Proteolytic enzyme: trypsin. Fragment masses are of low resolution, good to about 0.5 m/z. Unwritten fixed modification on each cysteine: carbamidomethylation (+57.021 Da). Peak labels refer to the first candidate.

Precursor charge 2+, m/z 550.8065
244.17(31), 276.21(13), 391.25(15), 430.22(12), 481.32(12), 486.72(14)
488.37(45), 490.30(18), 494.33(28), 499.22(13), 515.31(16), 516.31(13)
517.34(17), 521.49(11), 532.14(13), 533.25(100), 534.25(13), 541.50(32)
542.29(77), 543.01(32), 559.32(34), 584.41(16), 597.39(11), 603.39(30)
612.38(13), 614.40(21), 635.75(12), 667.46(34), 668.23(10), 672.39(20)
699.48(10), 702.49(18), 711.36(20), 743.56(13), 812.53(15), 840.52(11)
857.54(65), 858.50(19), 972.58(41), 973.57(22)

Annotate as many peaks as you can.
precursor-H2O^2 = 542.29; b(7) = 857.54; y(8) = 972.58; y(2) = 244.17; y(8) M+1 = 973.57; b(5)-NH3 = 614.40; b(7) M+1 = 858.50; b(4) = 517.34; y(5) = 584.41; y(7) = 812.53; y(8)^2 = 486.72; b(4)-H2O = 499.22; b(7)-NH3 = 840.52; y(6) = 699.48

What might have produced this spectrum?
KCIDNLLPK
Certainty: firm